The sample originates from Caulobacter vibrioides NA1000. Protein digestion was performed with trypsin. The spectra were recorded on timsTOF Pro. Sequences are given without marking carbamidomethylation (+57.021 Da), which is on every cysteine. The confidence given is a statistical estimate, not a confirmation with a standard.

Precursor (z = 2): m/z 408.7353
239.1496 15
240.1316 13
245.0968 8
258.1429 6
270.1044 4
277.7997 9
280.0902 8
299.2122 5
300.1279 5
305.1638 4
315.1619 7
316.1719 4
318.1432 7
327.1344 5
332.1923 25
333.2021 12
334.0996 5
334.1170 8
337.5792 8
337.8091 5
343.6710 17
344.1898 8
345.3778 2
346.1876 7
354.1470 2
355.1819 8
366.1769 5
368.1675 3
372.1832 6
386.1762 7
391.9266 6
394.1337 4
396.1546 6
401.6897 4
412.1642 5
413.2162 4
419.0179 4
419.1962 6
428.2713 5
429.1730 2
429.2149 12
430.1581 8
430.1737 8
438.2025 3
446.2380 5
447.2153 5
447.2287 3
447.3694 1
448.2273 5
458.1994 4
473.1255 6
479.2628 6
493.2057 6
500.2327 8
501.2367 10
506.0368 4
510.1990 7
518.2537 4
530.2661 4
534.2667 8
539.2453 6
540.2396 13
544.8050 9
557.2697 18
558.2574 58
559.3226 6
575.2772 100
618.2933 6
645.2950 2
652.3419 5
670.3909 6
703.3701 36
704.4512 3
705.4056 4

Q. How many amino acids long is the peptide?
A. It contains 8 residues.

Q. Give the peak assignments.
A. {"258.1429": "y2-NH3", "299.2122": "b3", "315.1619": "y3-NH3", "332.1923": "y3", "343.6710": "y7-NH3(2+)", "429.2149": "y4-H2O", "447.2153": "y4", "501.2367": "y5-NH3", "518.2537": "y5", "557.2697": "y6-H2O", "558.2574": "y6-NH3", "575.2772": "y6", "652.3419": "b7-H2O", "703.3701": "y7"}

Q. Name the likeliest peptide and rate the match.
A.
- IKGADGQK (secure)

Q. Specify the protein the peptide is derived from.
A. DNA methyltransferase CcrM (ccrMIM, B8GZ33), residues 180 to 187.